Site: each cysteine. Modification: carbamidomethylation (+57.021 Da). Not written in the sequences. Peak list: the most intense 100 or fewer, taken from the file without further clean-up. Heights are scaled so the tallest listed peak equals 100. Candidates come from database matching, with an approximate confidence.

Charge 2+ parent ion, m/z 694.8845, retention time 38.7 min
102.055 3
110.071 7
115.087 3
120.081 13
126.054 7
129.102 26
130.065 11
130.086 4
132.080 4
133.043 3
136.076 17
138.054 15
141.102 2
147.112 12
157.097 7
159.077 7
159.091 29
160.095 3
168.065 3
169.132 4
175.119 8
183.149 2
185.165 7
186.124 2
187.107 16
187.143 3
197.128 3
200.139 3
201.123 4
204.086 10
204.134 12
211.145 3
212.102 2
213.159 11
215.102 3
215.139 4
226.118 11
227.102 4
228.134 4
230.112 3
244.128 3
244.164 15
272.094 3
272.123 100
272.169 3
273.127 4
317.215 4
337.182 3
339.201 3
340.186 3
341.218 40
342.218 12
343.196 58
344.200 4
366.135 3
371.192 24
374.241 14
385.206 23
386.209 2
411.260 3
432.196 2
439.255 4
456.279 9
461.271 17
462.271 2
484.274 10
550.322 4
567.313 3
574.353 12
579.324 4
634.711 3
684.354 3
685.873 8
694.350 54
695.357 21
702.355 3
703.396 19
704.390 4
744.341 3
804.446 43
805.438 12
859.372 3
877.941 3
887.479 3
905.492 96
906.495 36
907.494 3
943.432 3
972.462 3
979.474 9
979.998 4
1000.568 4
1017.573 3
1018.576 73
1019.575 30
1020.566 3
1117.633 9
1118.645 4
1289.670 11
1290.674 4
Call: VGDVITTEISGLGK (99%)
Theoretical neutral mass: 1387.7559 Da
Error: -1.0 ppm
Intensity explained: 63%
Order not shown by the fragments: V1-G2
Fragment ions: 147.112: y1, 204.134: y2, 317.215: y3, 374.241: y4, 461.271: y5, 574.353: y6, 703.396: y7, 804.446: y8, 905.492: y9, 1018.576: y10, 157.097: b2, 272.123: b3, 371.192: b4, 484.274: b5, 130.086: y1-NH3, 186.124: y2-H2O, 187.107: y2-NH3, 343.196: y7-H2O++, 887.479: y9-H2O, 1000.568: y10-H2O, 550.322: y11-H2O++, 567.313: b6-H2O, 129.102: a2, 244.128: a3, 456.279: a5, 685.873: parent-H2O++, 185.165: internal VI-CO, 187.143: internal IT-CO, 197.128: internal IT-H2O, 201.123: internal IS, 213.159: internal VI, 215.102: internal DV, 215.139: internal IT, 228.134: internal GLG, 385.206: internal GDVI, 102.055: Imm-E, 273.127: b3 M+1, 386.209: internal GDVI M+1, 462.271: y5 M+1, 906.495: y9 M+1, 907.494: y9 M+2, 1019.575: y10 M+1

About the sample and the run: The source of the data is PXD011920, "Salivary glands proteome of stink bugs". Recorded for this sample: material: salivary glands (mature females); extract: soluble protein, trypsin digest. Proteolysis: trypsin. Which instrument? Q Exactive Plus.